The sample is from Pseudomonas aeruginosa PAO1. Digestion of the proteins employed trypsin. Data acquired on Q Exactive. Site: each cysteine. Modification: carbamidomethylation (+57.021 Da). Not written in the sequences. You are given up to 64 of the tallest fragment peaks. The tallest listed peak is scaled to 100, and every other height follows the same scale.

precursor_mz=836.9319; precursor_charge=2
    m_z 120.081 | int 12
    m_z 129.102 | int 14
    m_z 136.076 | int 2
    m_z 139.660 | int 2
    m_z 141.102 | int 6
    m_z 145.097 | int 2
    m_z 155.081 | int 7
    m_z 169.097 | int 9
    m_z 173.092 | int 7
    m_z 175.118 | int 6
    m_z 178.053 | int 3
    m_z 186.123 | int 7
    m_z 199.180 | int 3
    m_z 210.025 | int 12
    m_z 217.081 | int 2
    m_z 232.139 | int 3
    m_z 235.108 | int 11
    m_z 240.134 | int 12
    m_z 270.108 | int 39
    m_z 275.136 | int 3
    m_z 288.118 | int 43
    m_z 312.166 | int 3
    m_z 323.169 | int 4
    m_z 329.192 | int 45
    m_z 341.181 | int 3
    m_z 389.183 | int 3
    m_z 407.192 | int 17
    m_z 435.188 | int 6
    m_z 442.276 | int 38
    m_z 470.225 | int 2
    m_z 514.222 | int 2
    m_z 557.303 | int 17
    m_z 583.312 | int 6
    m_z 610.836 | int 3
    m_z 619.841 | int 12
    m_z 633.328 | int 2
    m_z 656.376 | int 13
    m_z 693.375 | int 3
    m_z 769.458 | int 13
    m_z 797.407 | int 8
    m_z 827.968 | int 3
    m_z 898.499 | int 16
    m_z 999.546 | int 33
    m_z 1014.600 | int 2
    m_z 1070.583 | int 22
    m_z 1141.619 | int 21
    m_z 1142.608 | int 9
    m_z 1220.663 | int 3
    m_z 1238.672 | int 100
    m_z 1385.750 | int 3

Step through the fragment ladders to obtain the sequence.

Precursor: m/z 836.9319; charge: 2+; neutral mass: 1671.849 Da.

Here is the y series, read from the C-terminus and starting from water plus a proton (19.018):
y1 175.118: +156.100 = R
y2 232.139: +57.021 = G
y3 329.192: +97.053 = P
y4 442.276: +113.084 = L/I
y5 557.303: +115.027 = D
y6 656.376: +99.073 = V
y7 769.458: +113.082 = L/I
y8 898.499: +129.041 = E
y9 999.546: +101.047 = T
y10 1070.583: +71.037 = A
y11 1141.619: +71.036 = A
y12 1238.672: +97.053 = P
y13 1385.750: +147.078 = F
MH+ minus the last y ion: 287.11 = an unresolved gap

b ladder, starting at 1.007 for a proton, read from the N-terminus:
b2 173.092: +172.085 = a gap (could be A + T, in either order)
b3 288.118: +115.026 = D
b4 435.188: +147.070 = F

Combined: <gap 172.085>DFPAATELVDLPGR. These steps give only the mass of each gap. Read L as L or I.

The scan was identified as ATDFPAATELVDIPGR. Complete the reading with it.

AT weighs 172.085, for the gap of 172.085.
Its calculated mass is 1671.847 Da, and the precursor gives 1671.849.

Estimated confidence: high, 99%
Fragment assignments: Imm-F at 120.081, internal-PA-CO at 141.102, a2 at 145.097, b2-H2O at 155.081, internal-PA at 169.097, b2 at 173.092, y1 at 175.118, internal-TD at 217.081, y2 at 232.139, internal-PAA at 240.134, b3-H2O at 270.108, b3 at 288.118, y3-NH3 at 312.166, y3 at 329.192, internal-PAAT at 341.181, a4 at 407.192, b4 at 435.188, y4 at 442.276, internal-PAATE at 470.225, b5-H2O at 514.222, y5 at 557.303, internal-PAATEL at 583.312, y12-H2O(2+) at 610.836, y12(2+) at 619.841, y6 at 656.376, y13(2+) at 693.375, y7 at 769.458, y8 at 898.499, y9 at 999.546, y10 at 1070.583, y11 at 1141.619, y12-H2O at 1220.663, y12 at 1238.672, y13 at 1385.750